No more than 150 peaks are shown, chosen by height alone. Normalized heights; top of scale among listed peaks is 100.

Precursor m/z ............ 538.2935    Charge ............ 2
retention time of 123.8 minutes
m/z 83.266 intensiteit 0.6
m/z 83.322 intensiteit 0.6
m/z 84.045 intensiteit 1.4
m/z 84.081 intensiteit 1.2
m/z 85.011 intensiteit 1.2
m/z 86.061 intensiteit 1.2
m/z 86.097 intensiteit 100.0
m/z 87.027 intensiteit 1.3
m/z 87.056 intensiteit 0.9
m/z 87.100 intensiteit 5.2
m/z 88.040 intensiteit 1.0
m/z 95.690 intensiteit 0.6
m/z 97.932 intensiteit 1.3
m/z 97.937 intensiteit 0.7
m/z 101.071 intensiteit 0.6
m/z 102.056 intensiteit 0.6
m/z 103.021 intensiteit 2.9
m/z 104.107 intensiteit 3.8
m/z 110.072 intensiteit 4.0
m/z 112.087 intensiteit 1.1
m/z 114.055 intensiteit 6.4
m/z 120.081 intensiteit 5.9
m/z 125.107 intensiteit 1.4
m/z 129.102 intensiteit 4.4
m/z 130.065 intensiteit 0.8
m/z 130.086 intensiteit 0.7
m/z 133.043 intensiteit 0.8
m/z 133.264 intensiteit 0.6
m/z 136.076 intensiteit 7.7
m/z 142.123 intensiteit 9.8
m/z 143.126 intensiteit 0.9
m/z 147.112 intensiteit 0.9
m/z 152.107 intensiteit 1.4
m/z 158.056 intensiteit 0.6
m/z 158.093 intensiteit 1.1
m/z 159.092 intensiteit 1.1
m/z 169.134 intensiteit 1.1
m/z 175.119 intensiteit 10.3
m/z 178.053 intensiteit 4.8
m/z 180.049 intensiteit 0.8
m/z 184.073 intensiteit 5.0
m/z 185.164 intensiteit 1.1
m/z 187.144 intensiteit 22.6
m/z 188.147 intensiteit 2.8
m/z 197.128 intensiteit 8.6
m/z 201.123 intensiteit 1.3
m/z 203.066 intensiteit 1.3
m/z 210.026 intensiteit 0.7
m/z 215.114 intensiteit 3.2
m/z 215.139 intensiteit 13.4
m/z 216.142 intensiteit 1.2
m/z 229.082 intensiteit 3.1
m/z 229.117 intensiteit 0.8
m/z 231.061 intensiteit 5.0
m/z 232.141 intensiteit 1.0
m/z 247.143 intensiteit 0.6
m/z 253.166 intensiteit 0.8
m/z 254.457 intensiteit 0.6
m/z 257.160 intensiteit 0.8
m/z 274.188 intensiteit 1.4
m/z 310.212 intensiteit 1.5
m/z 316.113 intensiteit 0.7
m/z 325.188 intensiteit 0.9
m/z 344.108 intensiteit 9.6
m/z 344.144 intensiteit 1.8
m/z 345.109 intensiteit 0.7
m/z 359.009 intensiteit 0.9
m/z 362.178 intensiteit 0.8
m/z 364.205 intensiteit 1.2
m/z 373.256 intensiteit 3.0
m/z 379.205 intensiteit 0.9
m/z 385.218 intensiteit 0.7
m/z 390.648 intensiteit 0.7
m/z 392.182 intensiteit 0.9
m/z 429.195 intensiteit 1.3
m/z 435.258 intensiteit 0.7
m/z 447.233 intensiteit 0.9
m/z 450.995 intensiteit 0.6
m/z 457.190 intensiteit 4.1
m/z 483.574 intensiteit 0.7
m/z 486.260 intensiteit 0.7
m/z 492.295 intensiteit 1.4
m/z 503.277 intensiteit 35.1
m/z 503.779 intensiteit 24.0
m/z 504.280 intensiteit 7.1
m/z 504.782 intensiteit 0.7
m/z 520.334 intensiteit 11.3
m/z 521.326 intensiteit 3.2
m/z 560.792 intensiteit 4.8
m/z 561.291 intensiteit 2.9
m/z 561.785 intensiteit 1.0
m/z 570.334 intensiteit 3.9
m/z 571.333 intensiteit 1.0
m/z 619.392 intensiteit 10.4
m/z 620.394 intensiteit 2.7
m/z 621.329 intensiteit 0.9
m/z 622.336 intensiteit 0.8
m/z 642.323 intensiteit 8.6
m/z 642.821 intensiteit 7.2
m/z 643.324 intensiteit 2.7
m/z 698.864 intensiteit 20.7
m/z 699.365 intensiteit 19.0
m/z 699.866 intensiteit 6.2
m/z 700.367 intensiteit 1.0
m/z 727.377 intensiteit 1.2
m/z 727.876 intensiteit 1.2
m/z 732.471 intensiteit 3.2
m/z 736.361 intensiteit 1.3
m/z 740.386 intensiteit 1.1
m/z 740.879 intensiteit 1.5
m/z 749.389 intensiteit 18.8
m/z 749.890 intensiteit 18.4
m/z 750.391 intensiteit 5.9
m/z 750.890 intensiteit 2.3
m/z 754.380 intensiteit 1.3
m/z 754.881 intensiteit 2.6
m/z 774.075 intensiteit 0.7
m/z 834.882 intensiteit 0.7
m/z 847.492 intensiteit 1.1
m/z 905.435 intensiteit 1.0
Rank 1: [Acetyl]-ADDLVFVVR [0.99]
Modifications: acetylation on the N-terminus
Formula: C49H78N12O15
Theoretical neutral mass: 1074.5710 Da
Share of listed intensity explained: 34%
Cleavages seen: 7 of 8
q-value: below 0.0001
Protein match: Uncharacterized protein (NEMVEDRAFT_v1g174268, A7STU0)
Organism: Nematostella vectensis
Measured neutral mass: 1074.572 Da
Peak labels: [(175.12, "y1"), (274.19, "y2"), (373.26, "y3"), (619.39, "y5"), (732.47, "y6"), (114.06, "b1"), (229.08, "b2"), (344.11, "b3"), (457.19, "b4"), (158.09, "y1-NH3"), (257.16, "y2-NH3"), (86.06, "a1"), (316.11, "a3"), (429.20, "a4"), (201.12, "int. DL-CO"), (203.07, "int. DD-CO"), (229.12, "int. DL"), (231.06, "int. DD"), (247.14, "int. VF"), (344.14, "int. DDL"), (86.10, "imm(L/I)"), (88.04, "imm(D)"), (112.09, "imm(R-NH3)"), (120.08, "imm(F)"), (87.10, "imm(L/I)+i"), (345.11, "b3+i"), (620.39, "y5+i")]

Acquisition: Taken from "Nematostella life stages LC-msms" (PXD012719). The sample is from Nematostella vectensis. Digest: trypsin. Instrument: Q Exactive, HCD.